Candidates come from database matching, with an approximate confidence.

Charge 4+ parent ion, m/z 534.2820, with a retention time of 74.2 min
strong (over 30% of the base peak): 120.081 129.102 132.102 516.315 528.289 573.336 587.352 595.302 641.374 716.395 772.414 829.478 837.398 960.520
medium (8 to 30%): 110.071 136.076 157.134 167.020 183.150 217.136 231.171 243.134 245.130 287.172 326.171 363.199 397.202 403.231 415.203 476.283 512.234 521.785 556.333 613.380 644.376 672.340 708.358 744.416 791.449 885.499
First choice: PFPRLHFFM(ox)PGFAPLTSR (confidence 90%)
Modified residues: oxidation on M9; Calculated monoisotopic mass: 2133.0982 Da; Precursor error: +0.3 ppm; Intensity explained: 30%; Cleavages seen: 8 of 17; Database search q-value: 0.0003; Order not shown by the fragments: P1-F2, P3-F8, P10-G11, T16-R18
Identified fragments:
y3: 363.199
y4: 476.283
y5: 573.336
y5 2+: 287.172
y6: 644.376
y7: 791.449
b2: 245.130
b8 2+: 521.785
b9 2+: 595.302
b9 3+: 397.202
b11 2+: 672.340
a2: 217.136
imm H: 110.071
imm F: 120.081

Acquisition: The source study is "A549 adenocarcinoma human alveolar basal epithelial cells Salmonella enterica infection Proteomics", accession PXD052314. The study covers Escherichia coli and Homo sapiens. A549 cells infected with Salmonella enterica; MAPP proteasome-peptide isolation, proteasome pull-down and whole-cell extract; trypsin digestion for shotgun; label-free LC-MS/MS on Orbitrap Exploris 480. Recorded for this sample: strain: A549; material: cells. No digest: the peptides were measured without adding a protease. Note that the data were acquired on Orbitrap Exploris 480 with HCD fragmentation.